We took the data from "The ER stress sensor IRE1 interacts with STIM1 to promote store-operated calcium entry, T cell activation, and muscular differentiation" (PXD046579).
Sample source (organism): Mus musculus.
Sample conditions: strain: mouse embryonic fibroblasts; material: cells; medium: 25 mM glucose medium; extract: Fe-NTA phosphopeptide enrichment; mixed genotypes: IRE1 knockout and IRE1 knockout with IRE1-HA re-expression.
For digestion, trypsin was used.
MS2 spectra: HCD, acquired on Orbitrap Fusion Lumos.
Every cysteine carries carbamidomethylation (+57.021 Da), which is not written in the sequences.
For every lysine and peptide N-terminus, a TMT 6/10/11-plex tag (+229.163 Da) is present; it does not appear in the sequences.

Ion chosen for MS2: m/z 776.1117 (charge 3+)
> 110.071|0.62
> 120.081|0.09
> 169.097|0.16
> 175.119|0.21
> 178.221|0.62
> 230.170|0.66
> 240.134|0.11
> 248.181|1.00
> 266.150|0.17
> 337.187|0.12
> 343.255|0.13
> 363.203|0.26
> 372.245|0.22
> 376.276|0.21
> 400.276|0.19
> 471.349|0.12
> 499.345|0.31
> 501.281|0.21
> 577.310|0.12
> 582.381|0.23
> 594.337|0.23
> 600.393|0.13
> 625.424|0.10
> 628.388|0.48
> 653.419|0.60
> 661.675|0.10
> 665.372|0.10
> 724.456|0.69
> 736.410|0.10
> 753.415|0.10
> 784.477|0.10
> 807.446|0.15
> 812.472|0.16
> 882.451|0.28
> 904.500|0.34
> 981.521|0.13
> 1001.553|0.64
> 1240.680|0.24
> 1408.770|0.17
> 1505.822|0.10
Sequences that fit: {"AAPLAAPPPAPAAPPAAAPPAGPR": "99%"}
Modified residues: only the fixed ones
Calculated monoisotopic mass: 2325.3160 Da
Precursor error: -1.2 ppm
Bonds covered: 14 of 23
Protein: Sterile alpha motif domain-containing protein 1 (Samd1, D3YXK1)
Protein positions: 163-186
Taxon: Mus musculus
Residues whose order the peaks leave open: A1-A2, P3-L4, P9-A10, P11-A13, P19-P23
Matched peaks: 724.46 is b6; 230.17 is tag ion; 1001.55 is y11; 653.42 is b5; 904.50 is y10; 363.20 is internal-APPP; 1240.68 is y14; 582.38 is b4; 594.34 is y6; 372.25 is b2; 175.12 is y1; 501.28 is y11^2; 266.15 is internal-APP; 1408.77 is y16; 169.10 is internal-AP; 807.45 is y9; 337.19 is internal-AAPP; 577.31 is y6-17; 240.13 is internal-AAP; 736.41 is y8; 625.42 is a5; 665.37 is y7; 753.42 is y17^2; 1505.82 is y17